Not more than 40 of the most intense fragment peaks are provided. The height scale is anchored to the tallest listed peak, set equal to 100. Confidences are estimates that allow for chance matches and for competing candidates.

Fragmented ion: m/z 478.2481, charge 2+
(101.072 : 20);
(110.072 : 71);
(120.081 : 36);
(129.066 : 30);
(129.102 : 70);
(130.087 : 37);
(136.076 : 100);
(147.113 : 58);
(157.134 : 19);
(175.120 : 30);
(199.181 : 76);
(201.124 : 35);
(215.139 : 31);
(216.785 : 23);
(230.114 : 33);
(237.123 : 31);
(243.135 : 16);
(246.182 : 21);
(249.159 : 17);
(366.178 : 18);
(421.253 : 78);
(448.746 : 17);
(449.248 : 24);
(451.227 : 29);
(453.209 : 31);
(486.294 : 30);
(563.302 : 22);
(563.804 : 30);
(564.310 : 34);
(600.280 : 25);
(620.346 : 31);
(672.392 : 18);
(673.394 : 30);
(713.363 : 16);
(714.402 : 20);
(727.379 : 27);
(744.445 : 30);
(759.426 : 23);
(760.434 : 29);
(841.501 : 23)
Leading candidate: EVYLFER
Probability correct: 85%
Could also be: EILFYDR, 5%
Modifications: none; Theoretical neutral mass: 954.4811 Da; Error: +0.6 ppm; From protein: Vacuolar protein sorting-associated protein 45 (Vps45, P97390); Taxon: Mus musculus; Neutral mass: 954.482 Da
Peak assignments (best match): Y immonium 136.076; F immonium 120.081; a2 201.124; y4 564.310; y1 175.120; y3 451.227; y5 727.379

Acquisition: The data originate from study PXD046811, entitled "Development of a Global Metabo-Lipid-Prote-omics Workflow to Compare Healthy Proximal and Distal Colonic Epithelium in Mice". The sample is from Mus musculus. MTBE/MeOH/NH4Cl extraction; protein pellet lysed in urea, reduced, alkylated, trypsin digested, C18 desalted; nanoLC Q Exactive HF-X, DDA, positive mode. The protease used was trypsin. Setup: Q Exactive HF-X, HCD.